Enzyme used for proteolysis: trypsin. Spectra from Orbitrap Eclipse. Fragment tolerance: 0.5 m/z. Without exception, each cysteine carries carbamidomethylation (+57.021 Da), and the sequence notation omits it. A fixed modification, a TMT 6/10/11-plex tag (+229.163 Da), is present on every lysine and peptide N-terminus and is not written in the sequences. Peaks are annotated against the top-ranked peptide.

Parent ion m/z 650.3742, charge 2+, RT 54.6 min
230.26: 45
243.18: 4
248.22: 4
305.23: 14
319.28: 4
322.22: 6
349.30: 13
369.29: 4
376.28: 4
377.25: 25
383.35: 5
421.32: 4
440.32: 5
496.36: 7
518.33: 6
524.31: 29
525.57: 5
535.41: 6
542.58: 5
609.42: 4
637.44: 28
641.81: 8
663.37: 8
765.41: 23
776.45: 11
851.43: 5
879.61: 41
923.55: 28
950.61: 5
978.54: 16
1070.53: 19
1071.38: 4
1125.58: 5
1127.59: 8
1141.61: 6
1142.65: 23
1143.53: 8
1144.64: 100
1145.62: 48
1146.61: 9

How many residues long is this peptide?
8 residues in total.

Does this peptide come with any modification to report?
Modifications to report: none.

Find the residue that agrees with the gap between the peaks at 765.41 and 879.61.
The gap is 114.20, which matches asparagine (N), residue mass 114.04.

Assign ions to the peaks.
322.22  y_2
421.32  y_3
535.41  y_4
663.37  y_5
776.45  y_6
923.55  y_7
377.25  b_1
524.31  b_2
637.44  b_3
765.41  b_4
879.61  b_5
978.54  b_6
1125.58  b_7
305.23  y_2-NH3
518.33  y_4-NH3
349.30  a_1
496.36  a_2
609.42  a_3
851.43  a_5
950.61  a_6

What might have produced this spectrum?
FFIQNVFR
Estimated confidence: 99%
Not ruled out: none

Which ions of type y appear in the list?
y2, y3, y4, y5, y6 and y7.

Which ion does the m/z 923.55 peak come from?
The peak at m/z 923.55 is assigned to y_7, which represents the last 7 residues (FIQNVFR), charge 1+.

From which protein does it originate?
Isoleucine--tRNA ligase, cytoplasmic (Iars1, Q8BU30), residues 662 to 669.

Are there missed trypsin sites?
There are none.